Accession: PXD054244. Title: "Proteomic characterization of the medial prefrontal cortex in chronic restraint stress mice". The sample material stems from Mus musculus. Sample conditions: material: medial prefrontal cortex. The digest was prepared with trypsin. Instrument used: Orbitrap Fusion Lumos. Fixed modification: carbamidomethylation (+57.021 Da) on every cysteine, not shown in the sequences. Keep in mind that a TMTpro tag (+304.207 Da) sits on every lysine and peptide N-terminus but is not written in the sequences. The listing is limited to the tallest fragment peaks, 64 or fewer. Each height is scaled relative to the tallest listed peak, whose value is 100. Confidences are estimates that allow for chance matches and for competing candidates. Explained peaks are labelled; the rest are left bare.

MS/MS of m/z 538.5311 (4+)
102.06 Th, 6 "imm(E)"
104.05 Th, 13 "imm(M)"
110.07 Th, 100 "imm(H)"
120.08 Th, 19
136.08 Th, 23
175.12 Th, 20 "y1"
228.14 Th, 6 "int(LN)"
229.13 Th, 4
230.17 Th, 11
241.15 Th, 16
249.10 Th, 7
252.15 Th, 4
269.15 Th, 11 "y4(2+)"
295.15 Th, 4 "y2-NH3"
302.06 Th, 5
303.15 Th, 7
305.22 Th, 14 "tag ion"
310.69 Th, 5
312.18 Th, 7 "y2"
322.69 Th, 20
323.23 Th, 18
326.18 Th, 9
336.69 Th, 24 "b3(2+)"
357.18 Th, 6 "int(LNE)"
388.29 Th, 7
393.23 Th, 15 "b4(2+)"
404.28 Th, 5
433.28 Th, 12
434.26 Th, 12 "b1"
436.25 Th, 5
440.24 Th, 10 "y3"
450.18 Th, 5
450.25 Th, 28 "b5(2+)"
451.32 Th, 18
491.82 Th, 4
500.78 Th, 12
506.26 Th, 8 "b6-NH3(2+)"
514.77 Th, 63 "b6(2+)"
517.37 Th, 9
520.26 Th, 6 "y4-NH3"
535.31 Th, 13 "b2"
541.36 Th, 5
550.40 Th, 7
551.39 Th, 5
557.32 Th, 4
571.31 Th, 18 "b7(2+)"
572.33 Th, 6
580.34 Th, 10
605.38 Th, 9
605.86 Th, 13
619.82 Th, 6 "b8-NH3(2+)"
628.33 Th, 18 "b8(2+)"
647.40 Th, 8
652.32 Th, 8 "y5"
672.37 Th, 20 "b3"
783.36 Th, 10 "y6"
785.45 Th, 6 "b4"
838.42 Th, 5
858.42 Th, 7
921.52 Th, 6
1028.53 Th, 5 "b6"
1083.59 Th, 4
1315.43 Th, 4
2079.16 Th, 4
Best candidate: ETHLNELNIMDPQHR (0.99)
Error: +4.2 ppm | Matched intensity: 59% | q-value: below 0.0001 | Protein's organism: Mus musculus